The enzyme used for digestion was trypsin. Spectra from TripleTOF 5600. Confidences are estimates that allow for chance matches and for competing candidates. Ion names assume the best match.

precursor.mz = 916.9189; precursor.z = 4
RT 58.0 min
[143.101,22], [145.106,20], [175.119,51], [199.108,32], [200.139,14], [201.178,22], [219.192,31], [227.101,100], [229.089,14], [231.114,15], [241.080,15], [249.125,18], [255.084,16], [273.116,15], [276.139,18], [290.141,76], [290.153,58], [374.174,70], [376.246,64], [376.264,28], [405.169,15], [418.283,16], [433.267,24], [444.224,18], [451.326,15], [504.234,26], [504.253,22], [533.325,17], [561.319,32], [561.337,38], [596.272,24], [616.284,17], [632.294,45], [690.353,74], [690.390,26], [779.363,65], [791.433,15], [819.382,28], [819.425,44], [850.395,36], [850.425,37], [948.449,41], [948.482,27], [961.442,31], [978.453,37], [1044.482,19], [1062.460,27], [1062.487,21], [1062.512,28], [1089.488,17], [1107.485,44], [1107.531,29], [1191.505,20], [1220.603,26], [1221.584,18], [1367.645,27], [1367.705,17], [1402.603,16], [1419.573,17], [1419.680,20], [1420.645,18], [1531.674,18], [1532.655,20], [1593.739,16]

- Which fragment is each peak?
  175.119: y1, 290.141: y2, 405.169: y3, 504.234: y4, 632.294: y5, 779.363: y6, 850.395: y7, 978.453: y8, 1107.485: y9, 1367.645: y11, 1593.739: y13, 376.246: b1, 433.267: b2, 561.319: b3, 690.353: b4, 948.449: b6, 1062.487: b7, 273.116: y2-NH3, 961.442: y8-NH3, 1089.488: y9-H2O, 1044.482: b7-H2O, 1402.603: b11-NH3, 533.325: a3, 199.108: internal-TP, 227.101: internal-PE, 229.089: internal-GGN

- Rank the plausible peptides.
  (itraq8)-AGQEEENEGGNIFSGFTPEFLEQAFQVDDR (0.99)

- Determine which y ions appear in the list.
  y1, y2, y3, y4, y5, y6, y7, y8, y9, y11 and y13.

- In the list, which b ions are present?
  b1, b2, b3, b4, b6 and b7.